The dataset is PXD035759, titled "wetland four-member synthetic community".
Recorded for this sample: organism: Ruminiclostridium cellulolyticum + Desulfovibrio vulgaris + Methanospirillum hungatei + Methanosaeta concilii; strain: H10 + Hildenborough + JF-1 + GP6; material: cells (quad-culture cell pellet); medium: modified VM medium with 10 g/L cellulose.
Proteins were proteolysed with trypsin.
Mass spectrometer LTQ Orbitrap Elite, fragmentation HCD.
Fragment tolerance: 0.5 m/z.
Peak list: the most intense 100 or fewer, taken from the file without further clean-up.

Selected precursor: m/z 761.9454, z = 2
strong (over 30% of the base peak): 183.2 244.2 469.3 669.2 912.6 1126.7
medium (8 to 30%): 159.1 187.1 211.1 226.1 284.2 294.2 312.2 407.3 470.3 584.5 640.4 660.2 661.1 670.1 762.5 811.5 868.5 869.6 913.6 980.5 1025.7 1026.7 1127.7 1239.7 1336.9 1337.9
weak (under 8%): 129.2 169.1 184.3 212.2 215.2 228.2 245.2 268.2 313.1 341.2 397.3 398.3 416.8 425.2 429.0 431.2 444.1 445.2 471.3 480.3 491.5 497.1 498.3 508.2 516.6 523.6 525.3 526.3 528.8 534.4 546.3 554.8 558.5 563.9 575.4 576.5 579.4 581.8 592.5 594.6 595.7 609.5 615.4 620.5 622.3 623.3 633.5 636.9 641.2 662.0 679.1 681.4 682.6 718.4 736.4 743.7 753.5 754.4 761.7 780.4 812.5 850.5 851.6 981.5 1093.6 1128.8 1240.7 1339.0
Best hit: SVPLTITNIDPKPK
ID confidence: firm
Elemental formula: C69H119N17O21
Calculated monoisotopic mass: 1521.8766 Da
Precursor error: -0.3 ppm
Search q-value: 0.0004
From protein: Na-Ca exchanger/integrin-beta4 (Ccel_2489, B8I652)
Position in protein: 536-549
Species: Ruminiclostridium cellulolyticum
Observed mass: 1521.876 Da
Peak assignments: [(129.2, "y1-H2O"), (159.1, "a2"), (169.1, "b2-H2O"), (187.1, "b2"), (244.2, "y2"), (284.2, "b3"), (397.3, "b4"), (469.3, "y4"), (480.3, "b5-H2O"), (498.3, "b5"), (563.9, "y10 2+"), (584.5, "y5"), (620.5, "y11 2+"), (640.4, "b12 2+"), (660.2, "y12-H2O 2+"), (669.2, "y12 2+"), (811.5, "y7"), (812.5, "y7 iso1"), (912.6, "y8"), (913.6, "y8 iso1"), (1025.7, "y9"), (1026.7, "y9 iso1"), (1126.7, "y10"), (1127.7, "y10 iso1"), (1239.7, "y11"), (1240.7, "y11 iso1"), (1336.9, "y12")]